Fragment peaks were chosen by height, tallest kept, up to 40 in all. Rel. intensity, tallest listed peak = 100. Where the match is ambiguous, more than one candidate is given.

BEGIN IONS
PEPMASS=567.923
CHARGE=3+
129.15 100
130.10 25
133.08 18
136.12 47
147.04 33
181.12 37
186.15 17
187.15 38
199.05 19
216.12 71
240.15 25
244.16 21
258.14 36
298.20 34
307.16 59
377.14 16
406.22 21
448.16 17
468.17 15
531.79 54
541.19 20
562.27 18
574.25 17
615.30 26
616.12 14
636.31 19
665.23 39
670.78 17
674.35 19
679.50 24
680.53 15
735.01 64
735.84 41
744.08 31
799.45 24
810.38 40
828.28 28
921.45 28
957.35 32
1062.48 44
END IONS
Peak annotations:
136.12: imm. Y
147.04: y1
199.05: b2-NH3
216.12: b2
307.16: y2
406.22: y3
615.30: y10++
665.23: y5
670.78: y11-H2O++
744.08: y12++
810.38: y6-H2O
828.28: y6
957.35: y7
Top candidate: SQQESGKEYVC(+57.02)VC(+57.02)K - 0.99
PTMs: carbamidomethylation on C11 and carbamidomethylation on C13
Molecular formula: C69H112N20O26S2
Bond coverage: 8 of 13
Precursor neutral mass: 1700.747 Da
Order not fixed by the main ion series: S1-Q2, Q3-E4, S5-K7, V10-C11

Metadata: Sample from Plasmodium berghei anka. Experimental condition: strain: ANKA. Fragment masses are of low resolution, good to about 0.5 m/z.